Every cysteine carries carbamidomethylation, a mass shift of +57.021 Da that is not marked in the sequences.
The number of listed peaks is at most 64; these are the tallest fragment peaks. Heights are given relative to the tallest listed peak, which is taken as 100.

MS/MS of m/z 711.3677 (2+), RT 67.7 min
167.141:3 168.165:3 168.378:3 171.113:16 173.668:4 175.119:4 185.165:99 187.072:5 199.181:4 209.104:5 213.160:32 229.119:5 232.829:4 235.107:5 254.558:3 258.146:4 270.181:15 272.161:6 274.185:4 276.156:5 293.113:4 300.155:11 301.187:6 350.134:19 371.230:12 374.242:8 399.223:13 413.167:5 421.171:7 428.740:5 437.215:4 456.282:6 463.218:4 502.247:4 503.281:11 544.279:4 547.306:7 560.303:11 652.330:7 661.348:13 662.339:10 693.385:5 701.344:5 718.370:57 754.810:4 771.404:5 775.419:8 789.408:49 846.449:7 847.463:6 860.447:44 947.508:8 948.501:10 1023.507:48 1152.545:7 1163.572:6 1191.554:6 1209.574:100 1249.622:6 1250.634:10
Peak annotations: 171.113: internal IG; 185.165: a2; 187.072: internal GE; 213.160: b2; 235.107: internal YA; 270.181: b3; 293.113: internal EY; 300.155: internal IGE; 350.134: internal GEY; 371.230: a4; 374.242: y3; 399.223: b4; 421.171: internal GEYA; 463.218: internal IGEY; 503.281: y4; 544.279: b5-H2O; 560.303: y5; 661.348: y6; 701.344: y7-NH3; 718.370: y7; 771.404: y8-H2O; 789.408: y8; 860.447: y9; 1023.507: y10; 1152.545: y11; 1191.554: y12-H2O; 1209.574: y12
First choice: VIGEYAAGTGENLK
Confidence: 0.99
PTMs: none
Calculated monoisotopic mass: 1420.7198 Da
Cleavages seen: 10 of 13
From protein: Molybdopterin molybdenumtransferase (moeA1, O66448)
Protein positions: 73-86
Stretches of unproven order: V1-I2, N12-K14

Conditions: Taxonomy: Aquifex aeolicus. Sample details: strain: VF5; material: cells; medium: SME mineral medium with thiosulfate under H2/CO2; time: late exponential phase; extract: total protein extract (5% SDS), S-Trap digestion. The proteins had been digested by trypsin. Fragmentation: HCD; instrument: Q Exactive.